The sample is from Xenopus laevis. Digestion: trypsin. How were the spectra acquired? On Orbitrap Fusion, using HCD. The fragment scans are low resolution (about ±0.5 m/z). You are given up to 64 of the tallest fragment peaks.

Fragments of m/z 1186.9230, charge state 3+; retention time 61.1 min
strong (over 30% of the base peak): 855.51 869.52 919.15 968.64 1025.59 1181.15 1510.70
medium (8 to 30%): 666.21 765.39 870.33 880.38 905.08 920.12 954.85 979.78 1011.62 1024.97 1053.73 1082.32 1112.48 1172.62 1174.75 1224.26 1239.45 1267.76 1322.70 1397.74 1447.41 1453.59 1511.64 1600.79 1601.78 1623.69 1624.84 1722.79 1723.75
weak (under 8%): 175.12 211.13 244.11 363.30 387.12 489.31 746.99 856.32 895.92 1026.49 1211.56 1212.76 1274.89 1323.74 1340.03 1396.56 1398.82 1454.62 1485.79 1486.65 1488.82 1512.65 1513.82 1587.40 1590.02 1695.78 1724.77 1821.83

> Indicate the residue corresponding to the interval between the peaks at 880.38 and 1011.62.
The match is methionine (M): gap 131.24, residue mass 131.04.

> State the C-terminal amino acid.
Arginine, i.e. R.

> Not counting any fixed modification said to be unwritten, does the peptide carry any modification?
None.

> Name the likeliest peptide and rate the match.
TERPVNSAAVSPIYDHVVLGGGQEAMDVTTTSTR
ID confidence: 0.99

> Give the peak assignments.
175.12 = y1; 363.30 = y3; 666.21 = y6; 765.39 = y7; 880.38 = y8; 1011.62 = y9; 1211.56 = y11; 1396.56 = y13; 1453.59 = y14; 1510.70 = y15; 1623.69 = y16; 1722.79 = y17; 1821.83 = y18; 979.78 = y19++; 1224.26 = y23++; 1267.76 = y24++; 954.85 = y28+++; 387.12 = b3; 855.51 = b8; 1112.48 = b11; 1322.70 = b13; 1485.79 = b14; 1600.79 = b15; 869.52 = b16++; 919.15 = b17++; 968.64 = b18++; 1024.97 = b19++; 1053.73 = b20++; 1082.32 = b21++; 1174.75 = b23++; 1239.45 = b24++; 1274.89 = b25++; 1340.03 = b26++; 1397.74 = b27++; 1447.41 = b28++; 1181.15 = precursor-H2O+++; 856.32 = b8 M+1; 1323.74 = b13 M+1; 1454.62 = y14 M+1; 1486.65 = b14 M+1; 1511.64 = y15 M+1; 1601.78 = b15 M+1; 1624.84 = y16 M+1; 1723.75 = y17 M+1

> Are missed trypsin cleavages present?
Count: 0.

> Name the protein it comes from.
Eukaryotic translation initiation factor 3 subunit I (eif3i, Q66J51), residues 228 to 261.